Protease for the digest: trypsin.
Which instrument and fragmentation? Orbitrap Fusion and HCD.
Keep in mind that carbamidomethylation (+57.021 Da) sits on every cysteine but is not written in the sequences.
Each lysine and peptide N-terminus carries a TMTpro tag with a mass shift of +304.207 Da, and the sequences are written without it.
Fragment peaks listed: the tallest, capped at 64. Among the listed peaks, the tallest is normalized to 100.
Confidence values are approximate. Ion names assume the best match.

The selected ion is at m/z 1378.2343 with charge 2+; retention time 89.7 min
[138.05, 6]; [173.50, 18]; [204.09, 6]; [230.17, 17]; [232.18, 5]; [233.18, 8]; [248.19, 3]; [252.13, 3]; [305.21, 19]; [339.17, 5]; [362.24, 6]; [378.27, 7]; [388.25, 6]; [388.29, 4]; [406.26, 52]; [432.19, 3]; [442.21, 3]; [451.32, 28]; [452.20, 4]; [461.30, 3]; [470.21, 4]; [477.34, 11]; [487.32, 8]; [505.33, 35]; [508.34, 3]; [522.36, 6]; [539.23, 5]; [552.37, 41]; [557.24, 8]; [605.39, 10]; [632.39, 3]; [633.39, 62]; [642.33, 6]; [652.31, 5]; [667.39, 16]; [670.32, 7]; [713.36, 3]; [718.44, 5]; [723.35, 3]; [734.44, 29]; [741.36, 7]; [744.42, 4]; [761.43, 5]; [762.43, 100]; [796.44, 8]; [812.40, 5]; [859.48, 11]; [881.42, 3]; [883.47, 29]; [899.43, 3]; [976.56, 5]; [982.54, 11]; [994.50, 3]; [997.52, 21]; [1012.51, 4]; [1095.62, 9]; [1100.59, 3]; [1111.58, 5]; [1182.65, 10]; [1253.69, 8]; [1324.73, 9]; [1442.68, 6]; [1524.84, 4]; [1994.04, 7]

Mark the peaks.
451.32: y1 | 552.37: y2 | 667.39: y3 | 796.44: y4 | 883.47: y5 | 982.54: y6 | 1095.62: y7 | 1182.65: y8 | 1253.69: y9 | 1324.73: y10 | 1524.84: y12 | 1994.04: y17 | 997.52: y17++ | 406.26: b1 | 505.33: b2 | 633.39: b3 | 762.43: b4 | 859.48: b5 | 1100.59: b8 | 487.32: b2-H2O | 744.42: b4-H2O | 378.27: a1 | 477.34: a2 | 605.39: a3 | 734.44: a4 | 252.13: internal PPG | 339.17: internal PPGS | 470.21: internal PPGSM | 557.24: internal PPGSMS | 305.21: intact tag

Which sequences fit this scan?
TVQEPPGSMSIAASLVSEDTK
Confidence: 99%

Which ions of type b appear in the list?
b1, b2, b3, b4, b5 and b8.

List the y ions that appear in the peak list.
y1, y2, y3, y4, y5, y6, y7, y8, y9, y10, y12 and y17.

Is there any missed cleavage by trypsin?
Zero.

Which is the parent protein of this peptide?
RAB11-binding protein RELCH (Relch, A0A8I5ZRA1), residues 1181 to 1201.